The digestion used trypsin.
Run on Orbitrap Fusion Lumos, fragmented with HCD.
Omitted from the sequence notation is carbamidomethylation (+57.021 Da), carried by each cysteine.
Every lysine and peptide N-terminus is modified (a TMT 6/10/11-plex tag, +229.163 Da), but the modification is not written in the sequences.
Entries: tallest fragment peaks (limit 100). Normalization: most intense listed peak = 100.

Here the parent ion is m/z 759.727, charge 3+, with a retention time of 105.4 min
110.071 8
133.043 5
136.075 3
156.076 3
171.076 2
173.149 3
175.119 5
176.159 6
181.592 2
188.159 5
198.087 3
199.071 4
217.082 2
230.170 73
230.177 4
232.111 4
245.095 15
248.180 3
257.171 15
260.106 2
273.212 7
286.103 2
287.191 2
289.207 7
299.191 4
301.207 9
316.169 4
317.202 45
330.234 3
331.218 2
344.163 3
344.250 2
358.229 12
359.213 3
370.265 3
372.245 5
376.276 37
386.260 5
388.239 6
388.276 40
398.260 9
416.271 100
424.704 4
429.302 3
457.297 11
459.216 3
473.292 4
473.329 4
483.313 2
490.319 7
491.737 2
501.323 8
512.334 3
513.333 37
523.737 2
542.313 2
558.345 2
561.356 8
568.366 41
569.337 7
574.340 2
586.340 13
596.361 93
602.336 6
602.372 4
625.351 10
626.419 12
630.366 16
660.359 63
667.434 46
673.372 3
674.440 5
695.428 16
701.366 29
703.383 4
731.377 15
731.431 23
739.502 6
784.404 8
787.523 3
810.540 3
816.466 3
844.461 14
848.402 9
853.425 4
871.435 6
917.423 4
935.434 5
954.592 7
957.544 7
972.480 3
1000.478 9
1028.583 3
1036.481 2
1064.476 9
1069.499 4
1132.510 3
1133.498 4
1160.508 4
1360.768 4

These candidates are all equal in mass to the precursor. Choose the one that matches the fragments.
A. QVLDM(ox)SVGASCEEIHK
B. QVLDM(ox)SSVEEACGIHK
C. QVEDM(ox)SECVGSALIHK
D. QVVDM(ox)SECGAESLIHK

Final answer: C, QVEDM(ox)SECVGSALIHK. Per candidate, the matched b and y ions number 6 for A, 6 for B, 14 for C and 8 for D.

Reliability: 0.99
Fragment ions:
376.28 → y1
513.33 → y2
257.17 → y2^2+
626.42 → y3
739.50 → y4
810.54 → y5
954.59 → y7
358.23 → b1
457.30 → b2
586.34 → b3
701.37 → b4
848.40 → b5
935.43 → b6
1064.48 → b7
784.40 → b5-64
871.44 → b6-64
917.42 → b6-18
1000.48 → b7-64
1160.51 → b8-64
330.23 → a1
429.30 → a2
558.35 → a3
673.37 → a4
1036.48 → a7
110.07 → immonium H
133.04 → immonium C(cam)
230.17 → whole tag
Likely interfering peptide: AATEELLANK (2+, m/z 759.45): b2 372.25, b3 473.29, y2 490.32, y3 561.36, b4 602.34, y4 674.44, b5 731.38, y5 787.52, b6 844.46, b7 957.54, b8 1028.58